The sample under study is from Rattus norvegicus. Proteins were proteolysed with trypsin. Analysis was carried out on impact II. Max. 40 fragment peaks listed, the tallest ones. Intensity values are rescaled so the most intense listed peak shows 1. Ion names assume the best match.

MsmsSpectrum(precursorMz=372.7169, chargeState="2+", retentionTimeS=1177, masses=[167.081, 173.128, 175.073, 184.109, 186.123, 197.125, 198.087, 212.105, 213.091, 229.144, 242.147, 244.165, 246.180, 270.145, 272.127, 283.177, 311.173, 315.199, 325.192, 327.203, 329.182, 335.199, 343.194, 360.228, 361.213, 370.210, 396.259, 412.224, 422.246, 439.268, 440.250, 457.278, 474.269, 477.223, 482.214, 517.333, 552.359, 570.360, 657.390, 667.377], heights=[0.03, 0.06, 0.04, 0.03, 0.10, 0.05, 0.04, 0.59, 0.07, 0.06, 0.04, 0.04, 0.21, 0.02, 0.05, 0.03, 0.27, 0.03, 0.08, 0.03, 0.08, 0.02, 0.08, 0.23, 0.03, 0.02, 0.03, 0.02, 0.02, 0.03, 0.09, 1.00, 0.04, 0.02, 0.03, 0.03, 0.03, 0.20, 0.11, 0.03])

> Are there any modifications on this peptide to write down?
The answer is no.

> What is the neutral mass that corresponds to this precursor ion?
Neutral mass = 2 × (m/z − 1.00728) = 743.419 Da.

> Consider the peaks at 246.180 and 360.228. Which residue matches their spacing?
Here the gap is 114.048, a match for asparagine (N) with its residue mass of 114.043.

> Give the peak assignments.
246.18  y2 +VK
360.23  y3 +N
457.28  y4 +P
229.14  y4²⁺
570.36  y5 +L
657.39  y6 +S
175.07  b2 +SS
343.19  y3-NH3
439.27  y4-H2O
440.25  y4-NH3
270.15  b3-H2O
184.11  int. PN-CO
212.11  int. PN
311.17  int. PNV

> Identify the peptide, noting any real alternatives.
SSLPNVK
Match probability: 0.99

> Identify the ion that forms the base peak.
The ion at m/z 457.278 is y4, corresponding to the last 4 residues (PNVK), charge 1+.

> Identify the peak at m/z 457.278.
That's y4 at m/z 457.278, in other words the last 4 residues (PNVK), charge 1+.

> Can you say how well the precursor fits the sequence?
theoretical_mz=372.7162; error=+2.0 ppm.

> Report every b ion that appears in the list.
b2.